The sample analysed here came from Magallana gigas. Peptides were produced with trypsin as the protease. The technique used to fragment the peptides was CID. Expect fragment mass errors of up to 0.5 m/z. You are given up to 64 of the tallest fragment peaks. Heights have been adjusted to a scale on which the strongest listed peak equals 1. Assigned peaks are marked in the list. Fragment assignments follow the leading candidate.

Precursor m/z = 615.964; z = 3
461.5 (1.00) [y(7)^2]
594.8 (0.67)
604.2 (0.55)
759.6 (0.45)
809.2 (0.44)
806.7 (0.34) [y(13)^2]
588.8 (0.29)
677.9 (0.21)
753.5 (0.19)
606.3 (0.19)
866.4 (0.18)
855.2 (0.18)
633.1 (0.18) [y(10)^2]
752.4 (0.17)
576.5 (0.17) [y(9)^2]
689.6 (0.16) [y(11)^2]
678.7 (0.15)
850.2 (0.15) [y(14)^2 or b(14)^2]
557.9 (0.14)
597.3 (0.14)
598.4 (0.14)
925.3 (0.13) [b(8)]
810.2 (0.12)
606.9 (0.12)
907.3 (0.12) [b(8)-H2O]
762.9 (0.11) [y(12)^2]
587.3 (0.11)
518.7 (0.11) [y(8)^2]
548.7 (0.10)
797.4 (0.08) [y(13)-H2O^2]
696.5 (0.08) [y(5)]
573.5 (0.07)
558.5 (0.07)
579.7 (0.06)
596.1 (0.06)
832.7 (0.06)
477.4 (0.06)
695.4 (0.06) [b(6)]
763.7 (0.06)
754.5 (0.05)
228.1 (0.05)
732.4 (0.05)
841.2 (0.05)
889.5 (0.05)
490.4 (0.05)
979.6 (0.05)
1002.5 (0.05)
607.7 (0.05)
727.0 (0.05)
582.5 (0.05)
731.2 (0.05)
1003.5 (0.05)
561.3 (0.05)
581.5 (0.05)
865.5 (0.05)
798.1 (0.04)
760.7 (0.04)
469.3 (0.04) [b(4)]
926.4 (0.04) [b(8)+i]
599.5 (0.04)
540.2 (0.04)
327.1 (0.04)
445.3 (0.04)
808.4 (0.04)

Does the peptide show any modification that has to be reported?
Yes, modified as follows: oxidation on M1 and oxidation on M4.

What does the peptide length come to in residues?
15 residues.

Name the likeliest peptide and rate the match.
M(+15.99)SSM(+15.99)LIDDPKYSWLK, very high, 99%

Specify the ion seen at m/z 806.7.
That's y(13)^2 at m/z 806.7, in other words the last 13 residues (SMLIDDPKYSWLK), charge 2+.

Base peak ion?
At m/z 461.5 the ion is y(7)^2, which denotes the last 7 residues (PKYSWLK), charge 2+.

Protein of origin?
aldehyde dehydrogenase (NAD(+)) (A0A8W8HYG4), residues 28 to 42 (shared; other genes: 1).